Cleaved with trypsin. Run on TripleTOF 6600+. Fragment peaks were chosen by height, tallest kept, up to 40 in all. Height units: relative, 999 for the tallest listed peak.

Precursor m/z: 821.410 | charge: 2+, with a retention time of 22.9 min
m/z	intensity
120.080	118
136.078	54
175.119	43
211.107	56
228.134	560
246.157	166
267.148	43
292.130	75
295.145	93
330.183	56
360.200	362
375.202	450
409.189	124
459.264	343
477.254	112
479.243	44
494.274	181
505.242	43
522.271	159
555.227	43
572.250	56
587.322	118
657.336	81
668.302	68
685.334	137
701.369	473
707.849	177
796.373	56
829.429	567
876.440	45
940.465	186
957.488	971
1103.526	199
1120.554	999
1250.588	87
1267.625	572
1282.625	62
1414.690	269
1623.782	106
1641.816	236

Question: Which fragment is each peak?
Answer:
y9 1120.554
y8 957.488
y10 1267.625
y7 829.429
b2 228.134
y6 701.369
b3 375.202
y3 360.200
y4 459.264
y11 1414.690
precursor 1641.816
y9-NH3 1103.526
y8-NH3 940.465
a4 494.274
y11++ 707.849
y2 246.157
b4 522.271
b5 685.334
internal NFF 409.189
y5 587.322
Imm-F 120.080
internal FF 295.145
y10-NH3 1250.588
a5 657.336
internal YQ 292.130
b5-NH3 668.302
b10 1282.625
b6-NH3 796.373
internal NFFY 572.250
b2-NH3 211.107
Imm-Y 136.078
y8++ 479.243
internal FF-CO 267.148
y1 175.119
b4-NH3 505.242

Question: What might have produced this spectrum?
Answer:
- LNFFYQQNQVNAR - 0.99

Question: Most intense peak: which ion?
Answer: The ion observed at m/z 1120.554 is y9. It represents the last 9 residues (YQQNQVNAR), charge 1+.

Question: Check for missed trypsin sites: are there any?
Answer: Count: 0.

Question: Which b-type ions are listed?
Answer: b2, b3, b4, b5 and b10.